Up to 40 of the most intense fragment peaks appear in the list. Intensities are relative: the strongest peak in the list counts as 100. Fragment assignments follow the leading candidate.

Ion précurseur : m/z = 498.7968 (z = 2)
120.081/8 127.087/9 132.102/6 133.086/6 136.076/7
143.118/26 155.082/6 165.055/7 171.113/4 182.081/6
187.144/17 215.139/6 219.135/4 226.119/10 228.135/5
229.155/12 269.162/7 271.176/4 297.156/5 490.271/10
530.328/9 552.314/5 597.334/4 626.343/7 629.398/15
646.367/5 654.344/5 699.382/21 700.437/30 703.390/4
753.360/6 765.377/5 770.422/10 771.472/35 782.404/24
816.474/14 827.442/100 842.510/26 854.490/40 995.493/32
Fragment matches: 132.102 y1, 530.328 y4, 629.398 y5, 700.437 y6, 771.472 y7, 842.510 y8, 155.082 b2, 226.119 b3, 297.156 b4, 127.087 a2, 269.162 a4
Ranking: {"GPAAAVLREL": "confident, 99%"}
Theoretical neutral mass: 995.5764 Da | Precursor mass error: +2.7 ppm | Share of listed intensity explained: 28% | Backbone bonds with an ion: 6 of 9 | From protein: C-X-C motif chemokine 5 (CXCL5, P42830) | Protein positions: 38-47 | Protein's organism: Homo sapiens | Residues whose order the peaks leave open: G1-P2, L7-E9

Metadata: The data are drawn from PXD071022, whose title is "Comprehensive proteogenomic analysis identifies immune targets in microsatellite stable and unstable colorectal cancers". Material from Homo sapiens was analysed. Conditions of this sample: material: primary tumor tissue (colon); clinical group: colorectal adenocarcinoma; extract: HLA class I peptides (W6/32 immunoprecipitation). These are peptides measured without any protease digest. Run on Orbitrap Ascend.